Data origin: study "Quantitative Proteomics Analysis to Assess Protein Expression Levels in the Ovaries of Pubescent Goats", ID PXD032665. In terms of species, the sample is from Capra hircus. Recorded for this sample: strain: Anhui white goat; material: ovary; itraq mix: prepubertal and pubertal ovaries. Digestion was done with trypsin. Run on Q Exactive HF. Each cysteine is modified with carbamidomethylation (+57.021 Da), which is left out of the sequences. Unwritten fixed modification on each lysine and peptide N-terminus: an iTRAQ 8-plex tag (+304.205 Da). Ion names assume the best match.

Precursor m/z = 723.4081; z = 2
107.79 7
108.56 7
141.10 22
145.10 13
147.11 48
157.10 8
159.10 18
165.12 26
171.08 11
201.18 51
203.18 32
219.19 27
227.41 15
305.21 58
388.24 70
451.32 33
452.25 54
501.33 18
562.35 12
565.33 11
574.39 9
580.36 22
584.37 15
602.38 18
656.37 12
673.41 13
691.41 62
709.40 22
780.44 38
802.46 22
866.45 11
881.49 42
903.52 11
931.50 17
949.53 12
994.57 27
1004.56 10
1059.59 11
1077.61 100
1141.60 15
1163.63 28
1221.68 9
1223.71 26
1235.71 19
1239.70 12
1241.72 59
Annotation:
451.32  y1
580.36  y2
709.40  y3
780.44  y4
881.49  y5
994.57  y6
452.25  b1
565.33  b2
866.45  b5
562.35  y2-H2O
602.38  b3-CH4SO
802.46  b5-CH4SO
931.50  b6-CH4SO
691.41  precursor-CH4SO(2+)
305.21  tag ion
Candidate: M(+15.99)LTAEEK - firm, 99%
Calculated mass: 1444.8057 Da
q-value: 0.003
Precursor neutral mass: 1444.802 Da